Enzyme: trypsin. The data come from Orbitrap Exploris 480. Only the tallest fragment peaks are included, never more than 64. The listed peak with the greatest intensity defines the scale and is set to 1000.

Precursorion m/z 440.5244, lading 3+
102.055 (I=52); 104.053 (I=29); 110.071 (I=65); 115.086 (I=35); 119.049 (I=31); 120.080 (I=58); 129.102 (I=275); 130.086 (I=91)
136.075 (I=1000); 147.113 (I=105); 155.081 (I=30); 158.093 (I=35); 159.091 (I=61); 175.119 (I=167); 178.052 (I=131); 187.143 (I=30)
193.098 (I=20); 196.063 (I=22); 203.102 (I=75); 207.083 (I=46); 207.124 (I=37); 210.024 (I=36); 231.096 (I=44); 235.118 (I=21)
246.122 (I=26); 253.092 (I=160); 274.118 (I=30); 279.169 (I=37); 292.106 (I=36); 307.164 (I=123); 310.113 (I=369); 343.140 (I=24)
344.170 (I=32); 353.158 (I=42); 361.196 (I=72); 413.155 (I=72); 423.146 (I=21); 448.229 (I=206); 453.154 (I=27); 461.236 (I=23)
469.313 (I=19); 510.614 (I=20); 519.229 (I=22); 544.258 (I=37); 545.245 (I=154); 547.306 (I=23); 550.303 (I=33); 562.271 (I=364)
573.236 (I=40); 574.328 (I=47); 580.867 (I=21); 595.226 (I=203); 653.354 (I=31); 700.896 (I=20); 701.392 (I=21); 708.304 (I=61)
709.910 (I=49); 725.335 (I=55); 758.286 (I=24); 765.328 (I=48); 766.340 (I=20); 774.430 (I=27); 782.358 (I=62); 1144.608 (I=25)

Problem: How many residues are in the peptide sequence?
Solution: 11 residues in total.

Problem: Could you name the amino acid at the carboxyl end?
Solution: The residue is arginine (R).

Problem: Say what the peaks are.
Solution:
m/z 175.119: y1
m/z 361.196: y2
m/z 448.229: y3
m/z 562.271: y4
m/z 725.335: y5
m/z 782.358: y6
m/z 253.092: b2
m/z 310.113: b3
m/z 595.226: b6
m/z 758.286: b7
m/z 158.093: y1-NH3
m/z 344.170: y2-NH3
m/z 544.258: y4-H2O
m/z 545.245: y4-NH3
m/z 708.304: y5-NH3
m/z 765.328: y6-NH3
m/z 292.106: b3-H2O
m/z 423.146: b4-H2O
m/z 155.081: PG internal
m/z 246.122: SW-CO internal
m/z 274.118: SW internal
m/z 343.140: GMPG internal
m/z 104.053: imm(M)
m/z 110.071: imm(H)
m/z 136.075: imm(Y)
m/z 159.091: imm(W)

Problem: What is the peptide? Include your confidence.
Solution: DHGMPGYNSWR (prob. 0.99)

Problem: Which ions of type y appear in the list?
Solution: y1, y2, y3, y4, y5 and y6.

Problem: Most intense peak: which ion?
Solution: The ion observed at m/z 136.075 is imm(Y). It represents the immonium ion of tyrosine.

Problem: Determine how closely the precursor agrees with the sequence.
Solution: Theoretical m/z = 440.5244, thus error = +0.1 ppm.

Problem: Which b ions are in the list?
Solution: b2, b3, b6 and b7.